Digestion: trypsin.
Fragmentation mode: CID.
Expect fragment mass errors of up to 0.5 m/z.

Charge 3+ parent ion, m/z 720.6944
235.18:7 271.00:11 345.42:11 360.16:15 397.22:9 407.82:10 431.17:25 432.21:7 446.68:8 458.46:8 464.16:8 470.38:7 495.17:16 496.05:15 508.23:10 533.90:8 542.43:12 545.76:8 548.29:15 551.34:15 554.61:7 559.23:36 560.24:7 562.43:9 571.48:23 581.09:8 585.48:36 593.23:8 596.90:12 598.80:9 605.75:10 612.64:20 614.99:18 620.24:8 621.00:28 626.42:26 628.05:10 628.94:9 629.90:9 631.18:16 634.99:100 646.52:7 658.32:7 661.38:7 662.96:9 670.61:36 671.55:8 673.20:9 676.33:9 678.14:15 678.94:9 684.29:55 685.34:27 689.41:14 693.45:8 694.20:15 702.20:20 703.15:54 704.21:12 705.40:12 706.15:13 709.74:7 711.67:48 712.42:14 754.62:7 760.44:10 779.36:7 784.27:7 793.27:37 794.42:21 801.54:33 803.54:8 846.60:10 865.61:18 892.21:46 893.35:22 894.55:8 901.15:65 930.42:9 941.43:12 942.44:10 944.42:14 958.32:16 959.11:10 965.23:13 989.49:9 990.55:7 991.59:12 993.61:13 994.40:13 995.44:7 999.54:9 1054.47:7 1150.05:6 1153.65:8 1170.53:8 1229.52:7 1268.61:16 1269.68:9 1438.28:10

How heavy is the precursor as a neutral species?
The value is 2159.061 Da, the product of (m/z − 1.00728) and 3.

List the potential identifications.
* DYNEALVHQVVVAYQANAR 99%

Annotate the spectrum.
b(11)++ at 634.99 | b(16)++ at 901.15 | b(12)++ at 684.29 | y(8)+ at 892.21 | y(7)+ at 793.27 | b(10)++ at 585.48 | y(5)+ at 559.23 | b(14)++ at 801.54 | y(4)+ at 431.17 | y(8)+ M+1 at 893.35 | y(7)+ M+1 at 794.42 | b(15)++ at 865.61 | b(17)++ at 958.32 | b(11)+ at 1268.61 | y(3)+ at 360.16 | y(12)++ or a(6)+ at 678.14 | b(18)++ at 993.61 | b(6)+ at 706.15 | y(17)++ at 941.43 | y(9)+ at 991.59 | b(11)+ M+1 at 1269.68 | y(7)++ at 397.22 | y(10)++ at 545.76 | y(8)++ at 446.68 | b(5)+ at 593.23 | y(5)+ M+1 at 560.24 | y(14)++ at 784.27 | y(4)+ M+1 at 432.21

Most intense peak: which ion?
The peak at m/z 634.99 is b(11)++: the first 11 residues (DYNEALVHQVV), charge 2+.